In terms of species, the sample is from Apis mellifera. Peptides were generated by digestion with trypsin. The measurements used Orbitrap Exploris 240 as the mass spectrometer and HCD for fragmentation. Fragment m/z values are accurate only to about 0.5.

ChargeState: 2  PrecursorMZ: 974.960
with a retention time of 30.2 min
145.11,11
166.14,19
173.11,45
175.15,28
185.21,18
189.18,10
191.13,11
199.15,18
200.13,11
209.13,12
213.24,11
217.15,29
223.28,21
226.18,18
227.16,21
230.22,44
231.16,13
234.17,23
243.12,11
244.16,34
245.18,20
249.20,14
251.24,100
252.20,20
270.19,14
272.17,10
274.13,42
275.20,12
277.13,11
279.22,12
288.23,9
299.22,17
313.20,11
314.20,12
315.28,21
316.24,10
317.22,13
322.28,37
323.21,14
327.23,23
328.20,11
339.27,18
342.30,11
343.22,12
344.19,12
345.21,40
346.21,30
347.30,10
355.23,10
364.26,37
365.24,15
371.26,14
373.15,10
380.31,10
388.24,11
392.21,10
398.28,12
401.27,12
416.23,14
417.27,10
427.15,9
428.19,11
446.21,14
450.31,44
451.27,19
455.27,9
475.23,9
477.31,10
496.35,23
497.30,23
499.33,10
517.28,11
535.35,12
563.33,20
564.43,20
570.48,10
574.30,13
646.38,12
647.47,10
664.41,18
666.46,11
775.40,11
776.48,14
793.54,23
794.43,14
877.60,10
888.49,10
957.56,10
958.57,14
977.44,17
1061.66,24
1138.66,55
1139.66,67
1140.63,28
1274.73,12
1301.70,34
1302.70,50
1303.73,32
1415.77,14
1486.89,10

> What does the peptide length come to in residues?
A total of 18 residues.

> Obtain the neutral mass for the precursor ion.
Neutral mass: 1947.905 Da; formula: (m/z − 1.00728) × 2.

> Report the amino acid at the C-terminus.
Threonine, T.

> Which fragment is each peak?
191.13 -> y2 | 223.28 -> a2 | 230.22 -> y3-H2O | 251.24 -> b2 | 322.28 -> b3 | 345.21 -> y4-H2O | 450.31 -> b4 | 517.28 -> y6-H2O | 535.35 -> y6 | 563.33 -> b5 | 646.38 -> b6-H2O | 664.41 -> b6 | 775.40 -> b7-H2O | 776.48 -> b7-NH3 | 793.54 -> b7 | 794.43 -> b7 M+1 | 877.60 -> b8-NH3 | 1138.66 -> b10 | 1301.70 -> b11

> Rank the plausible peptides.
IHAQLTETEDYLATDGAT (confidence 99%)

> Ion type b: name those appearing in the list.
b2, b3, b4, b5, b6, b7, b10 and b11.

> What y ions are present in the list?
y2 and y6.

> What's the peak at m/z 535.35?
m/z 535.35, ion y6, the last 6 residues (ATDGAT), charge 1+.